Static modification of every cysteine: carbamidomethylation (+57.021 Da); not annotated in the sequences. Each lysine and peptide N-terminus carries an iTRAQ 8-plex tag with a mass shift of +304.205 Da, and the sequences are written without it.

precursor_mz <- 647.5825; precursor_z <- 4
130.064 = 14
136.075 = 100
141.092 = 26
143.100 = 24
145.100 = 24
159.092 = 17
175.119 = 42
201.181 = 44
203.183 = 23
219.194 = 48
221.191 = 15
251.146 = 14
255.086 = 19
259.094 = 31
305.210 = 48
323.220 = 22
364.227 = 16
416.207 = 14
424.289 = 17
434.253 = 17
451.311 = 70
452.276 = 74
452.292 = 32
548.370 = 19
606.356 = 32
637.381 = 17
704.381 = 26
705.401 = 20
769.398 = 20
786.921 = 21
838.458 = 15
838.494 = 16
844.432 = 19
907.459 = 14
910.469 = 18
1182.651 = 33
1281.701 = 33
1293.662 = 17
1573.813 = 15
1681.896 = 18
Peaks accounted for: {"y1 +R": 175.119, "y7": 838.494, "y10 +GMR": 1182.651, "y11 +V": 1281.701, "y12^2 +Q": 705.401, "y13^2 +Y": 786.921, "y14^2 +D": 844.432, "b1 +F": 452.276, "b3 +PG": 606.356, "a1": 424.289, "imm(Y)": 136.075, "cleaved tag": 305.210}
Top hit: FPGYMDYQVGMRPQIPVER (confident)
Mods: only the fixed ones
Calculated mass: 2586.3030 Da
Share of listed intensity explained: 41%
Cleavages seen: 9 of 18
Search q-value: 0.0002
Residues whose order the peaks leave open: P2-G3, Y4-M5, G10-R12, P13-E18

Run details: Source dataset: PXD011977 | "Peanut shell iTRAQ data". Species of origin: Arachis hypogaea. Experimental condition: run type: fraction series; material: shell; extract: high-pH reversed-phase peptide fraction; itraq channels: mixed treatment conditions. Protein cleavage by trypsin. Spectra were acquired on TripleTOF 5600.